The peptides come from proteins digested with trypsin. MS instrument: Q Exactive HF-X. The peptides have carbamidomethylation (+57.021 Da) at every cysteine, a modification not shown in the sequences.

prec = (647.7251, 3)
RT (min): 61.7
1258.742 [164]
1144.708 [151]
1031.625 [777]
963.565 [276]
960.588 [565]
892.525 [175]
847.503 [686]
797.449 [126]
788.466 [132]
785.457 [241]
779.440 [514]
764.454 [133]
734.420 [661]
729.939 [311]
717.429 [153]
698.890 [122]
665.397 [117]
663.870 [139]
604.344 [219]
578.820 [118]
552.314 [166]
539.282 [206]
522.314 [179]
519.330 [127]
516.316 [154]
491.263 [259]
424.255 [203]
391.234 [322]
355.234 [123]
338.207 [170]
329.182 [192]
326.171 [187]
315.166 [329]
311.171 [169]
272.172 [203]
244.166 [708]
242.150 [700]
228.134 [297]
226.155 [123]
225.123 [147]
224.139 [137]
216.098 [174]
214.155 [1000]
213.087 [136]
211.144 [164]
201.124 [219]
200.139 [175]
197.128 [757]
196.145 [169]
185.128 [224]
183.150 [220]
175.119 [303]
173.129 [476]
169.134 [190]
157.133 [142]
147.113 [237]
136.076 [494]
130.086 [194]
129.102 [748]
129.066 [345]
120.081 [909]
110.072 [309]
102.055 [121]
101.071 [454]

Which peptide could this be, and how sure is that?
QILQSINIAILSQKFPK, probability 99%

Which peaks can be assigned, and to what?
y1 147.113; y2 244.166; y3 391.234; y4 519.330; y6 734.420; y7 847.503; y7²⁺ 424.255; y8 960.588; y9 1031.625; y9²⁺ 516.316; y10 1144.708; y11 1258.742; y13²⁺ 729.939; b2 242.150; b3 355.234; b7 797.449; y1-H2O 129.102; y1-NH3 130.086; y2-H2O 226.155; y14-NH3²⁺ 785.457; b2-H2O 224.139; b2-NH3 225.123; b3-NH3 338.207; b5-H2O 552.314; b6-H2O 665.397; b7-H2O 779.440; b8-H2O 892.525; b9-H2O 963.565; a1 101.071; a2 214.155; internal-IA-CO 157.133; internal-SI-CO 173.129; internal-IA 185.128; internal-IN-CO 200.139; internal-SI 201.124; internal-QS 216.098; internal-IN 228.134; internal-LQS-H2O 311.171; internal-SIN 315.166; internal-LQS 329.182; internal-SQKF 491.263; F immonium 120.081

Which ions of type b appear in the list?
b2, b3 and b7.